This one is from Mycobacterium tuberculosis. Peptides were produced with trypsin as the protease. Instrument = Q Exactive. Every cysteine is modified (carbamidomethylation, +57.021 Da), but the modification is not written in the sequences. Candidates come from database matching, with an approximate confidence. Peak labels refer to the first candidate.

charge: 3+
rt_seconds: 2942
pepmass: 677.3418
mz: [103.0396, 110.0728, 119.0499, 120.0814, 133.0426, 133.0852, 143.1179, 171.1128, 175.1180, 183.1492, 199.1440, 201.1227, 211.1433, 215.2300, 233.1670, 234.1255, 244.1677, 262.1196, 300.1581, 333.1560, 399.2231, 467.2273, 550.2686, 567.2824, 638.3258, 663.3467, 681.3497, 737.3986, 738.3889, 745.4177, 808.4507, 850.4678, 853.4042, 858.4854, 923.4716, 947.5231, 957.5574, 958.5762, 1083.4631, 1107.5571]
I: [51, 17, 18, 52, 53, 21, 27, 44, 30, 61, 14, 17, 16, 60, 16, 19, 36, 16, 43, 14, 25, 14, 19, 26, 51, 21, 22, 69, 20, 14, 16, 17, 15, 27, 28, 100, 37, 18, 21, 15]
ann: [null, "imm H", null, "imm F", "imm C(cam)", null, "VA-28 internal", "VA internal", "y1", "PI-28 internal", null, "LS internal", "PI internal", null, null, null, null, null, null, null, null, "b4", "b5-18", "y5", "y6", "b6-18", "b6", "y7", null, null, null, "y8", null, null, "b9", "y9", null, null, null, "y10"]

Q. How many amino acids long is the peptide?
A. It contains 19 residues.

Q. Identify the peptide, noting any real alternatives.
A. HLSETLNGACPIVASFGTR [secure, 99%]

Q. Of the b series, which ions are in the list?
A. b4, b6 and b9.